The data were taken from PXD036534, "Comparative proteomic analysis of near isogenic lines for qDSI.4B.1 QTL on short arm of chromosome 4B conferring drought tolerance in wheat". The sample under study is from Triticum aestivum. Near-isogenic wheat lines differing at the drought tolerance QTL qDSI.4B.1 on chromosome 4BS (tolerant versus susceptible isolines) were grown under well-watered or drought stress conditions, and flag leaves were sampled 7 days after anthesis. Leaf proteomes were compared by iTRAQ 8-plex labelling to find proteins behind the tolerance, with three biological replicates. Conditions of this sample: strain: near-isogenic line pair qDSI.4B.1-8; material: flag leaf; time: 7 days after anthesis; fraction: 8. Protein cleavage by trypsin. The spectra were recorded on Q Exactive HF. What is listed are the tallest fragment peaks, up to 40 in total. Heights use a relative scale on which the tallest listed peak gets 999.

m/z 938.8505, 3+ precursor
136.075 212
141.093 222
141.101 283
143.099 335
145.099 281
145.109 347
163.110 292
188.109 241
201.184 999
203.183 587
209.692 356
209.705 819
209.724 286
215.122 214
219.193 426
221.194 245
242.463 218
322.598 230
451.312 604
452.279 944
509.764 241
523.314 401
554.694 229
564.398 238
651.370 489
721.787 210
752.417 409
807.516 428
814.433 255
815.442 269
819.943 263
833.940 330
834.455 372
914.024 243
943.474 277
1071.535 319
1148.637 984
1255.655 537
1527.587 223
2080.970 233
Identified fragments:
- 451.312: y1 +K[iTRAQ8plex]
- 564.398: y2 +L
- 807.516: y5 +AAT
- 1148.637: y8 +PED
- 452.279: b1 +[iTRAQ8plex]-F
- 523.314: b2 +A
- 651.370: b3 +Q
- 814.433: b4 +Y
- 943.474: b5 +E
- 1071.535: b6 +Q
- 752.417: b7++ +K[iTRAQ8plex]
- 136.075: Imm-Y
- 815.442: b4 M+1
First choice: [iTRAQ8plex]-FAQYEQK[iTRAQ8plex]YPEDAATLK[iTRAQ8plex] - 0.99
Modified residues: an iTRAQ 8-plex tag on the N-terminus, an iTRAQ 8-plex tag on K7 and an iTRAQ 8-plex tag on K16
Theoretical neutral mass: 2813.5368 Da
Error: -2.5 ppm
Intensity explained: 39%
Bond coverage: 11 of 15
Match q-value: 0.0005
Measured neutral mass: 2813.530 Da
Residues whose order the peaks leave open: P9-D11, A12-T14